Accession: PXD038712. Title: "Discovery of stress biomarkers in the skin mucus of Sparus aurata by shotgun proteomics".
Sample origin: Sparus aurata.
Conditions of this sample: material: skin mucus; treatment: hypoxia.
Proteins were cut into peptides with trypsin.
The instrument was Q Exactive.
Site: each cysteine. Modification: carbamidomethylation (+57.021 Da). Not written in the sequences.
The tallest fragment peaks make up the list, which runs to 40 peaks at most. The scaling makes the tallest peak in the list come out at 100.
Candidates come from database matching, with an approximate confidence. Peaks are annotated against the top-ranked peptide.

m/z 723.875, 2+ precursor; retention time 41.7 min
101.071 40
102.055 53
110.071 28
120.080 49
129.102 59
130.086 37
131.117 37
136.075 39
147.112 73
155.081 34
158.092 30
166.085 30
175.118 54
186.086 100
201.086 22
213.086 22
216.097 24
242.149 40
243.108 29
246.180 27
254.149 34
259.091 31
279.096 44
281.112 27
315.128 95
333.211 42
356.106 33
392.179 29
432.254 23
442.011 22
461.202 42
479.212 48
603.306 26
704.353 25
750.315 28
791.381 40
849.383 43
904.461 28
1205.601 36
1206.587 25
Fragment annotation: 101.071 Q immonium, 129.102 y1-H2O, 130.086 y1-NH3, 147.112 y1, 242.149 b2, 603.306 y6, 704.353 y7, 791.381 y8, 904.461 y9, 1205.601 y12
Interpretation: LQSDVLSTGPTSNK
Probability correct: 90%
Mods: none | Theoretical neutral mass: 1445.7362 Da | Share of listed intensity explained: 26% | Bond coverage: 6 of 13 | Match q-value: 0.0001 | Precursor neutral mass: 1445.735 Da | Order not shown by the fragments: L1-Q2, S3-V5, G9-N13